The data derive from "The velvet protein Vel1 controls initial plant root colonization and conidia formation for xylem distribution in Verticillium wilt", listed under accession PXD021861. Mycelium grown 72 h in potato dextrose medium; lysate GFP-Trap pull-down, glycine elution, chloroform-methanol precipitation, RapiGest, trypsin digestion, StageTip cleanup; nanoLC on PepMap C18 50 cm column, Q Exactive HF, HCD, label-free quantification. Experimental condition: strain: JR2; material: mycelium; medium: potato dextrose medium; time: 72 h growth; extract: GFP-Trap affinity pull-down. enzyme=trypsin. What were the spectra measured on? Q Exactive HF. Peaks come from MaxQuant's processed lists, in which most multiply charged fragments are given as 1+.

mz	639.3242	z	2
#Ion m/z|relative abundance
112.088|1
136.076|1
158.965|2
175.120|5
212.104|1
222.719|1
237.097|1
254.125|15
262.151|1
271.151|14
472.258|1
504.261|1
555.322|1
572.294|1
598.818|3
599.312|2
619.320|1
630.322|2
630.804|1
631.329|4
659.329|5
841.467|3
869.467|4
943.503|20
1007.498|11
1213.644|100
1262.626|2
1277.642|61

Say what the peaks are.
175.120 y1
262.151 y2
619.320 y5
1007.498 y9
504.261 y9²⁺
271.151 b2
659.329 b6
869.467 b8
555.322 y5-CH4SO
943.503 y9-CH4SO
472.258 y9-CH4SO²⁺
254.125 b2-NH3
631.329 a6
841.467 a8
630.322 prec-H2O²⁺
630.804 prec-NH3²⁺
1277.642 prec
112.088 immonium R-NH3
136.076 immonium Y

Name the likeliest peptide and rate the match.
#1 NRPGAYPLM[Oxidation]SR (0.99)

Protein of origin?
Velvet domain-containing protein (BJF96_g8878, A0AA45AHQ6), residues 91 to 101.

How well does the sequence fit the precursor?
Theory gives m/z 639.3246; the error is then -0.6 ppm.

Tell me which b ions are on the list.
b2, b6 and b8.

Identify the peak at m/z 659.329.
m/z 659.329 is labelled b6, which refers to the first 6 residues (NRPGAY), charge 1+.